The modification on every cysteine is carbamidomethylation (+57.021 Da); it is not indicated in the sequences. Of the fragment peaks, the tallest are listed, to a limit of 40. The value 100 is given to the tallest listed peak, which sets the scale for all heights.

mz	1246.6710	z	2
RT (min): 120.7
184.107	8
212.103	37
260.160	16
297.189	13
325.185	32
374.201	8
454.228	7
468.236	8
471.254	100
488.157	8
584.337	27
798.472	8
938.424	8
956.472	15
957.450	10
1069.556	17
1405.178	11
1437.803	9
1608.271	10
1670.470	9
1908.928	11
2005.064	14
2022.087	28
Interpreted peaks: 184.107 -> internal PN-CO | 212.103 -> internal PN | 260.160 -> y(2) | 325.185 -> internal LPN | 374.201 -> y(3) | 454.228 -> y(4)-NH3 | 471.254 -> y(4) | 488.157 -> b(4) | 584.337 -> y(5) | 956.472 -> b(8) | 1069.556 -> b(9) | 2005.064 -> b(20)-NH3 | 2022.087 -> b(20)
Peptide call: NDEELNKLLGGVTIAQGGVLPNIQ (prob. 90%)
Modifications: none
Chemical formula: C108H182N30O37
Theoretical neutral mass: 2491.3282 Da
Share of listed intensity explained: 77%
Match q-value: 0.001
Neutral mass: 2491.327 Da
Termini: one end was not made by the enzyme

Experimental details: The sample: organism: bacterioplankton community (unclassified bacteria); material: seawater, 0.2-3 µm filter fraction (free-living bacteria); setting: coastal North Sea, 1 m depth, spring phytoplankton bloom; time: sampling day 7; time of day: 9 pm (late); fraction: gel slice 19. For digestion, trypsin was used. Acquisition details: instrument Q Exactive, fragmentation HCD.